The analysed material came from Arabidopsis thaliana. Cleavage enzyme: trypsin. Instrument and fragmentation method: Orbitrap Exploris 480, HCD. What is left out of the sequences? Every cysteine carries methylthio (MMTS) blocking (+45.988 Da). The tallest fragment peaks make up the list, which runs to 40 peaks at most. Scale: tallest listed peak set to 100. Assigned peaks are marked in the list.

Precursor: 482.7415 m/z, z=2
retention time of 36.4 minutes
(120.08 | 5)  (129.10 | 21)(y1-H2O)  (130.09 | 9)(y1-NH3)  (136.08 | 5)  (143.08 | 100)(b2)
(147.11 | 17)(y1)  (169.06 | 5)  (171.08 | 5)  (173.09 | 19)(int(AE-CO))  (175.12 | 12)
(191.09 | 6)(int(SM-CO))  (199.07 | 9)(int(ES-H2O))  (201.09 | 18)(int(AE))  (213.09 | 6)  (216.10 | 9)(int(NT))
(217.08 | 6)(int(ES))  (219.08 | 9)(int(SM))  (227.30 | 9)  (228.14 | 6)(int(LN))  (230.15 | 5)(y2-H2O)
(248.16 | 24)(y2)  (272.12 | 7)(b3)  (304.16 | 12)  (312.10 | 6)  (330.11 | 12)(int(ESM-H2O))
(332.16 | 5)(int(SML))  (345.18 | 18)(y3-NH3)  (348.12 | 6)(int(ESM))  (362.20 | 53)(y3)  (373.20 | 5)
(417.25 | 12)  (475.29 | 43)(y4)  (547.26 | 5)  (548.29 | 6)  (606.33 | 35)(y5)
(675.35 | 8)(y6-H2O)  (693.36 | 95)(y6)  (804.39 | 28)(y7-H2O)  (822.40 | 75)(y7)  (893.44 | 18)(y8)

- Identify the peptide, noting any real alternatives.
  1. AAESMLNTK, probability 99%